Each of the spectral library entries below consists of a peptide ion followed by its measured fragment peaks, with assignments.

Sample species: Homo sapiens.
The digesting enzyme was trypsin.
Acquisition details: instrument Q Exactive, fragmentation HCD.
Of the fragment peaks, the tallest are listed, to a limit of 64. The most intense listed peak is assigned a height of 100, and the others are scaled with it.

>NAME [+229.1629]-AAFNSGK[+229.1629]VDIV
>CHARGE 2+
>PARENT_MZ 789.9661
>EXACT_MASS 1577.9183
120.081 ... 5 = F immonium
143.081 ... 4
171.077 ... 11
173.150 ... 5
175.119 ... 4
176.160 ... 3
186.153 ... 4
188.160 ... 4
230.170 ... 64 = whole tag
248.181 ... 8
273.212 ... 17 = a1
301.207 ... 29 = b1
344.250 ... 8 = a2
372.245 ... 24 = b2
376.276 ... 7
491.318 ... 6 = a3
519.313 ... 9 = b3
546.347 ... 11
553.839 ... 9
567.838 ... 21 = b7(2+)
603.375 ... 8
617.374 ... 10 = b8(2+)
629.382 ... 4 = GK[+229.1629]VD internal
633.357 ... 10 = b4
638.895 ... 5
666.374 ... 3 = b9-17(2+)
674.384 ... 7
674.885 ... 100 = b9(2+)
716.414 ... 5
720.387 ... 6 = b5
731.427 ... 9 = b10(2+)
740.433 ... 11
777.408 ... 3 = b6
780.956 ... 3 = prec-18(2+)
781.458 ... 5 = prec-17(2+)
787.452 ... 10
794.438 ... 7
830.457 ... 5
859.545 ... 6 = y6
882.397 ... 8
946.578 ... 6 = y7
967.489 ... 4
977.525 ... 8
979.550 ... 3
980.548 ... 10
995.482 ... 5
1048.555 ... 7
1051.627 ... 3
1060.631 ... 6
1075.616 ... 3
1079.612 ... 5
1119.603 ... 3
1190.639 ... 12
1193.645 ... 6
1194.645 ... 27
1207.690 ... 5 = y9
1278.724 ... 8 = y10
1307.730 ... 5
1325.738 ... 4
1349.759 ... 6
1406.794 ... 4
1420.800 ... 12
1423.805 ... 5
1424.810 ... 25
Est. probability: 99%

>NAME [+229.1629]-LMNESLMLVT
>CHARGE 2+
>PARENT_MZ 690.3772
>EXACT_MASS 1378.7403
120.066 ... 1 = y1
120.081 ... 3
173.149 ... 1
185.165 ... 6 = LV-28 internal
201.124 ... 5 = y2-18
213.160 ... 3 = LV internal
217.137 ... 6 = LM-28 internal
219.134 ... 5 = y2
230.170 ... 17 = whole tag
245.132 ... 4 = LM internal
314.207 ... 1 = y3-18
315.259 ... 3 = a1
331.217 ... 1
343.254 ... 11 = b1
350.680 ... 1
359.193 ... 3
369.174 ... 3
376.186 ... 5
376.275 ... 6
379.707 ... 1
384.698 ... 3
385.190 ... 11
388.713 ... 2
393.704 ... 23
396.716 ... 2
402.710 ... 4
406.738 ... 3
432.709 ... 2
436.249 ... 3
442.321 ... 1
443.240 ... 2
474.295 ... 15 = b2
478.286 ... 1
491.303 ... 3
516.243 ... 2
517.247 ... 2
588.337 ... 15 = b3
616.332 ... 9
620.345 ... 3
717.380 ... 30 = b4
727.381 ... 2
776.416 ... 8 = a5
785.396 ... 2
786.401 ... 52 = b5-18
803.414 ... 2
804.412 ... 84 = b5
812.472 ... 2
840.463 ... 4
871.489 ... 4
872.474 ... 3
889.502 ... 20 = a6
899.485 ... 18 = b6-18
900.477 ... 3 = b6-17
911.502 ... 7
916.493 ... 4
917.496 ... 100 = b6
917.594 ... 1
1020.544 ... 7 = a7
1047.534 ... 2
1048.536 ... 49 = b7
1161.621 ... 4 = b8
1220.597 ... 2
1221.595 ... 4
1224.606 ... 4
Est. probability: 99%

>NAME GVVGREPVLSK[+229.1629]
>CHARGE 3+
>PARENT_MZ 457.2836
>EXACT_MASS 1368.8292
120.081 ... 20
136.076 ... 13
156.077 ... 10
157.097 ... 15 = b2
158.092 ... 7
169.133 ... 7
173.150 ... 3
175.119 ... 21
176.160 ... 7
183.149 ... 11
188.159 ... 6
197.104 ... 7
197.129 ... 3
211.144 ... 3
223.155 ... 5 = y2-18(2+)
230.170 ... 77 = whole tag
248.181 ... 93
270.150 ... 3
288.203 ... 6
296.173 ... 3
305.687 ... 9
313.199 ... 10 = VGR internal
313.713 ... 6
315.259 ... 9
319.218 ... 5
329.238 ... 7
334.198 ... 9
334.229 ... 6
343.255 ... 14
365.238 ... 6
375.273 ... 4
376.276 ... 79 = y1
414.248 ... 8
414.291 ... 12
418.727 ... 14
427.732 ... 7
432.724 ... 7
440.224 ... 9 = GREP internal
441.730 ... 5
442.241 ... 9 = VGRE internal
463.308 ... 100 = y2
469.287 ... 10 = b5
489.360 ... 34
511.300 ... 10
539.294 ... 14
543.335 ... 14
556.322 ... 11
557.843 ... 23 = y8(2+)
570.337 ... 11 = a6
576.392 ... 42 = y3
598.331 ... 12 = b6
598.873 ... 3
607.377 ... 45 = y9(2+)
610.365 ... 13
638.363 ... 8
695.384 ... 8 = b7
745.393 ... 16
766.458 ... 36 = a8
772.513 ... 16 = y5
794.449 ... 11 = b8
960.561 ... 3
1055.621 ... 5
1056.619 ... 6
1059.629 ... 7
Est. probability: 99%

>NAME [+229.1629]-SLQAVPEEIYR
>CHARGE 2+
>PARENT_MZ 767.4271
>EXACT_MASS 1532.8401
120.081 ... 7
136.076 ... 29 = Y immonium
158.092 ... 16 = y1-17
173.149 ... 7
175.119 ... 69 = y1
186.152 ... 6
188.160 ... 13
206.092 ... 6
227.102 ... 26 = PE internal
230.170 ... 100 = whole tag
242.149 ... 6 = LQ internal
248.181 ... 23
289.208 ... 24 = a1
315.195 ... 8
317.202 ... 58 = b1
321.155 ... 22 = y2-17
338.182 ... 5 = y2
345.198 ... 6
356.145 ... 56 = PEE internal
359.213 ... 5
376.275 ... 34
402.291 ... 21 = a2
430.285 ... 32 = b2
433.298 ... 7
447.312 ... 25
451.265 ... 24 = y3
460.260 ... 5
469.229 ... 17 = PEEI internal
503.302 ... 7
504.335 ... 5
529.281 ... 6
530.350 ... 16 = a3
558.344 ... 81 = b3
580.307 ... 22 = y4
601.386 ... 13 = a4
620.360 ... 13
629.381 ... 91 = b4
700.457 ... 19 = a5
728.451 ... 87 = b5
789.380 ... 7 = y6-17
806.404 ... 69 = y6
824.448 ... 7
895.483 ... 6
905.473 ... 7 = y7
909.487 ... 16
954.545 ... 6 = b7
976.508 ... 30 = y8
1059.100 ... 5
1083.586 ... 18 = b8
1087.543 ... 6 = y9-17
1088.547 ... 6 = y9-17+i
1104.571 ... 7 = y9
1105.572 ... 8 = y9+i
1217.644 ... 17 = y10
1218.057 ... 6
1304.683 ... 15
1358.693 ... 6
1359.258 ... 5
1360.694 ... 5
1362.716 ... 5
1375.715 ... 14
1376.717 ... 55
1377.720 ... 63
1379.730 ... 43
Est. probability: 99%

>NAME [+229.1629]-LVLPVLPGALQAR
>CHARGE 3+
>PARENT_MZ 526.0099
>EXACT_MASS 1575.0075
120.081 ... 3
155.082 ... 11 = PG internal
158.093 ... 3 = y1-17
169.133 ... 2 = PV-28 internal
175.119 ... 10 = y1
197.129 ... 3 = PV internal
198.124 ... 2
226.119 ... 17 = PGA internal
229.130 ... 1 = y2-17
230.170 ... 14 = whole tag
242.150 ... 5 = LQ internal
246.156 ... 3 = y2
248.181 ... 2
293.185 ... 2
309.156 ... 1
311.208 ... 7
313.187 ... 2 = ALQ internal
315.260 ... 7 = a1
337.151 ... 2
339.178 ... 2
339.203 ... 5 = LPGA internal
340.161 ... 2
343.254 ... 24 = b1
356.229 ... 2
356.708 ... 18 = y7(2+)
357.188 ... 2 = y3-17
374.215 ... 4 = y3
376.275 ... 3
414.328 ... 8 = a2
441.318 ... 2
441.342 ... 1
442.323 ... 52 = b2
467.261 ... 3 = PGALQ internal
477.324 ... 5
487.299 ... 7 = y4
529.355 ... 2
531.298 ... 2
538.299 ... 2 = PGALQA internal
554.402 ... 4
555.407 ... 100 = b3
558.336 ... 12 = y5
590.409 ... 2
598.332 ... 2 = y6-17
615.357 ... 50 = y6
644.384 ... 2
652.459 ... 13 = b4
695.385 ... 4 = y7-17
712.410 ... 70 = y7
723.532 ... 13 = a5
750.525 ... 2
751.528 ... 38 = b5
825.494 ... 4 = y8
836.616 ... 1 = a6
864.612 ... 3 = b6
872.494 ... 4
Est. probability: 99%

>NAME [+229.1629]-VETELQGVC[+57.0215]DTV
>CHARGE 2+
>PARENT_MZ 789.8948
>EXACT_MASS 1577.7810
120.081 ... 3
133.043 ... 17 = C(cam) immonium
157.097 ... 3 = GV internal
171.076 ... 3
173.128 ... 3
185.056 ... 9
186.087 ... 5 = QG internal
189.087 ... 7 = DT-28 internal
201.123 ... 8 = y2-18
217.082 ... 13 = DT internal
219.134 ... 10 = y2
230.059 ... 9
230.170 ... 26 = whole tag
242.150 ... 4 = LQ internal
248.070 ... 4 = C[+57.0215]D-28 internal
248.180 ... 8
259.038 ... 3
269.113 ... 6
276.065 ... 33 = C[+57.0215]D internal
285.155 ... 3 = QGV internal
287.123 ... 5
301.244 ... 9 = a1
316.150 ... 7 = y3-18
317.128 ... 3 = GVC[+57.0215] internal
329.238 ... 16 = b1
335.684 ... 3
349.118 ... 3
359.102 ... 13 = C[+57.0215]DT-18 internal
360.085 ... 6
376.276 ... 13
377.112 ... 23 = C[+57.0215]DT internal
401.230 ... 3
430.286 ... 4 = a2
458.170 ... 4
458.281 ... 23 = b2
476.181 ... 7 = y4-18
489.359 ... 3
493.771 ... 9
494.191 ... 3 = y4
515.302 ... 3
531.333 ... 4 = a3
541.319 ... 4 = b3-18
559.329 ... 18 = b3
588.356 ... 3
644.343 ... 3
660.377 ... 19 = a4
670.361 ... 7 = b4-18
687.369 ... 3
688.371 ... 100 = b4
773.461 ... 11 = a5
783.445 ... 5 = b5-18
800.460 ... 3
801.455 ... 51 = b5
818.483 ... 10
901.520 ... 9 = a6
929.514 ... 38 = b6
942.546 ... 3
968.523 ... 3 = b7-18
969.510 ... 5 = b7-17
985.537 ... 3
986.536 ... 69 = b7
1040.586 ... 4
1057.609 ... 11 = a8
1085.605 ... 13 = b8
Est. probability: 99%